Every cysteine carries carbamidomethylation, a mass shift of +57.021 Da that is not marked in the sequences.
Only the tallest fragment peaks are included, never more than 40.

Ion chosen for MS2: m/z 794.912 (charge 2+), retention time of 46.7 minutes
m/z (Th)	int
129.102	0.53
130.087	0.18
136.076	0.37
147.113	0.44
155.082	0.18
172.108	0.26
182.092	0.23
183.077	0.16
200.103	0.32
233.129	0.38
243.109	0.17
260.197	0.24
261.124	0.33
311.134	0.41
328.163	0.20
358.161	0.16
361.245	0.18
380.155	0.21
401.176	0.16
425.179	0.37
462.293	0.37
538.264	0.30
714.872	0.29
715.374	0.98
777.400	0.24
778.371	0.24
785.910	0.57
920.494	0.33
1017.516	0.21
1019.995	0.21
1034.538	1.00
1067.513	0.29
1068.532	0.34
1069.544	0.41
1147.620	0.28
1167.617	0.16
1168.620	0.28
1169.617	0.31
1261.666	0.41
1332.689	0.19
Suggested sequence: QAQNINTDEITTLK (very strong)
PTMs: none; Monoisotopic mass: 1587.8104 Da; Explained intensity: 57%; Bond coverage: 9 of 13; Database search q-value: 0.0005; Termini: one end was not made by the enzyme; Order taken from the database: Q1-A2, T7-I10
Peak labels: 147.113 is y1, 260.197 is y2, 361.245 is y3, 462.293 is y4, 920.494 is y8, 1034.538 is y9, 1147.620 is y10, 1261.666 is y11, 200.103 is b2, 328.163 is b3, 129.102 is y1-H2O, 130.087 is y1-NH3, 1017.516 is y9-NH3, 182.092 is b2-H2O, 183.077 is b2-NH3, 311.134 is b3-NH3, 425.179 is b4-NH3, 538.264 is b5-NH3, 172.108 is a2, 785.910 is precursor-H2O++, 243.109 is int QN, 358.161 is int DEI

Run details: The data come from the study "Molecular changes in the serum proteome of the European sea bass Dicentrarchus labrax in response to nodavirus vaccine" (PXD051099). Taxonomy: Dicentrarchus labrax. Conditions of this sample: material: blood serum. Enzyme: trypsin. Acquisition instrument: Orbitrap Exploris 480.